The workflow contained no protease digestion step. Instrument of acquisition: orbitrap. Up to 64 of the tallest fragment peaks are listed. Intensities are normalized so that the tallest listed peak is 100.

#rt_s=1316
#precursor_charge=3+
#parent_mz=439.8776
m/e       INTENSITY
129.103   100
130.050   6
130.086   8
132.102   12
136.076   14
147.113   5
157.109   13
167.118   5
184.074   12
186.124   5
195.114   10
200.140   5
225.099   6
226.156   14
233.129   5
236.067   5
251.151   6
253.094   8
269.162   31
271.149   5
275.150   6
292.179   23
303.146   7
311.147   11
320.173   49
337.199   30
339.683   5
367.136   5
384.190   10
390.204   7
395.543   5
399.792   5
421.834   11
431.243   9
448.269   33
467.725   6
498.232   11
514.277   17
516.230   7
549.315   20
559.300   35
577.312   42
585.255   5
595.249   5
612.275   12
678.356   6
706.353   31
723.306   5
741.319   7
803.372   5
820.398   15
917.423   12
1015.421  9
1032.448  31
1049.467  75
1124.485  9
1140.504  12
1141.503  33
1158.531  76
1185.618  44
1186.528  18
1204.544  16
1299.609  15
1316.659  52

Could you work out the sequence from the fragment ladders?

The neutral mass of the precursor (m/z 439.8776, 3+) is 1316.611 Da.

y ions, from the C-terminus, starting at water plus a proton (19.018):
y1 132.102: +113.084 = L/I
y2 269.162: +137.060 = H
y3 384.190: +115.028 = D
y4 498.232: +114.042 = N
y5 612.275: +114.043 = N
y6 741.319: +129.044 = E
MH+ - last y ion: 576.30 = an unread stretch

The b series is read from the N-terminus and starts from a proton (1.007):
b2 320.173: +319.166 = possibly R + Y
b3 448.269: +128.096 = K
b4 577.312: +129.043 = E
b5 706.353: +129.041 = E
b6 820.398: +114.045 = N
b8 1049.467: +229.069 = possibly D + N
b9 1186.528: +137.061 = H
From the last b ion to the whole peptide (MH+ - H2O): 113.08 = L/I

Sequence with mass gaps: <gap 319.166>KEENNDHL. I and L are not distinguished.

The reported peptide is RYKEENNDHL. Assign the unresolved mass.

- RY: calculated 319.164, observed 319.166
Total: 1316.611 Da calculated, 1316.611 Da from the precursor.

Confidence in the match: firm
Peak assignments:
a9+: 1158.531
b8+: 1049.467
b2+: 320.173
b4+: 577.312
b4-H2O+: 559.300
b3+: 448.269
b5+: 706.353
b8-NH3+: 1032.448
y2+: 269.162
a2+: 292.179
a4+: 549.315
b9+: 1186.528
b6+: 820.398
imm Y: 136.076
b7-NH3+: 917.423
y1+: 132.102
y5+: 612.275
y4+: 498.232
y3+: 384.190
b3-NH3+: 431.243
int. DH: 253.094
b8-H2O++: 516.230
b2-NH3+: 303.146
y6+: 741.319
y2-H2O+: 251.151
a5+: 678.356
int. DH-CO: 225.099
b7++: 467.725
b9-NH3++: 585.255
y6-H2O+: 723.306
b6-NH3+: 803.372
int. NDH: 367.136
y5-NH3+: 595.249